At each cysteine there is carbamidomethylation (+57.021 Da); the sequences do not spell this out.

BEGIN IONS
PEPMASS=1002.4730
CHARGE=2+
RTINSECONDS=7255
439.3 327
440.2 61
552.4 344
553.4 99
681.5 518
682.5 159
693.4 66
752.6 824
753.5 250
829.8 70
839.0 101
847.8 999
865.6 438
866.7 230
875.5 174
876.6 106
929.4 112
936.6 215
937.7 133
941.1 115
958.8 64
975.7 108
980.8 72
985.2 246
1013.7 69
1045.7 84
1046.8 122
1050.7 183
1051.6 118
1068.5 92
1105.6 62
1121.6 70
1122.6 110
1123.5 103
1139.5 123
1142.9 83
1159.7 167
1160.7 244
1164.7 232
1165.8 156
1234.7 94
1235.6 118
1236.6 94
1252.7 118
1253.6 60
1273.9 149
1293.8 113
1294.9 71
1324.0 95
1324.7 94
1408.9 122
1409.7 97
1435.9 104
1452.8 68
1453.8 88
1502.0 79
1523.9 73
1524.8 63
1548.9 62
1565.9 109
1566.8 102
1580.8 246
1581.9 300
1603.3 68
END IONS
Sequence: FYIGDDENNALAEITYR
Posterior probability: 0.99
PTMs: none | Formula: C89H130N22O31 | Calculated monoisotopic mass: 2002.9272 Da | Precursor mass error: +2.1 ppm | Intensity explained: 73% | From protein: Acetyltransferase, GNAT family protein (NWMN_2419, A0A0H3KAG0) | Stretches of unproven order: F1-Y2, T15-R17
Peak identities:
ion	m/z
y3	439.3
y3+i	440.2
y4	552.4
y4+i	553.4
y5	681.5
y5+i	682.5
b6-18	693.4
y6	752.6
y6+i	753.5
y15^2	847.8
y7	865.6
y7+i	866.7
y8	936.6
y8+i	937.7
y9	1050.7
y9+i	1051.6
b9	1068.5
b10-18	1121.6
b10-17	1122.6
b10	1139.5
y10	1164.7
y10+i	1165.8
b11-18	1234.7
b11-17	1235.6
b11-17+i	1236.6
b11	1252.7
b11+i	1253.6
y11	1293.8
y11+i	1294.9
y12	1408.9
y12+i	1409.7
b13	1452.8
y13	1523.9
y13+i	1524.8
b14-17	1548.9
b14	1565.9
b14+i	1566.8
y14	1580.8
y14+i	1581.9

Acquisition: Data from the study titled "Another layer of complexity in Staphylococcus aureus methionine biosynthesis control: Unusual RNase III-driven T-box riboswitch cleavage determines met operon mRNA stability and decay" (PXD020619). The sample originates from Staphylococcus aureus subsp. aureus str. Newman. The proteins underwent trypsin digestion. Fragmentation | CID. Fragments were measured at unit resolution, so match them within 0.5 m/z.